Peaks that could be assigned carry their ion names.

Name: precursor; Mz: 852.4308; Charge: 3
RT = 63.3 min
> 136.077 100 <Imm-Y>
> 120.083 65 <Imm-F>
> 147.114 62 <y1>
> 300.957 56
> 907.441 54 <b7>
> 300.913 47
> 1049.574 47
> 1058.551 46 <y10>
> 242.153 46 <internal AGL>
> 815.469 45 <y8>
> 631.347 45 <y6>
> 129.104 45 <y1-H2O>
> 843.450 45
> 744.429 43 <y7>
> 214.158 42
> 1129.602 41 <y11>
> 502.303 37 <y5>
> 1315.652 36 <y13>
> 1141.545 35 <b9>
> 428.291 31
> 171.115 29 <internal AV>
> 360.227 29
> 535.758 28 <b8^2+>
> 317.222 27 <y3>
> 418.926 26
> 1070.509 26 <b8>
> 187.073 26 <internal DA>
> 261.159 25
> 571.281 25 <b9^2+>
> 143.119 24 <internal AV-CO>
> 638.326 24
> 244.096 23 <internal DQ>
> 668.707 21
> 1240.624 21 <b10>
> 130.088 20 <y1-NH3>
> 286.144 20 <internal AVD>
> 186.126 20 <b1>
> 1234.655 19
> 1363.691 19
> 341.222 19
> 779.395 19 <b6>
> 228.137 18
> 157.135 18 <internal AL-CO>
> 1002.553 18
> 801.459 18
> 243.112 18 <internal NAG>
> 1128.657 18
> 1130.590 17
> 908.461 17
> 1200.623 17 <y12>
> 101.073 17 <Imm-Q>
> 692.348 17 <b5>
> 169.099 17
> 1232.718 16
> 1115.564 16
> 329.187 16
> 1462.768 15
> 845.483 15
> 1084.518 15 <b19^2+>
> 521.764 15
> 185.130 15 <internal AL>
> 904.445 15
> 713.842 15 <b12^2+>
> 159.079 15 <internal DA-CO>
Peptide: [+57.0215]-KMDLFSQYAVDAADQALENAGLK 60%; K[+57.0215]MDLFSQYAVDAADQALENAGLK 20%
Too few site-determining ions to place the modification firmly.
Neutral mass: 2554.271 Da

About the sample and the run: The sample: material: bacterial cells; medium: meat simulation medium; time: exponential growth phase. Enzyme: trypsin. Acquisition details: instrument Q Exactive HF-X, fragmentation HCD.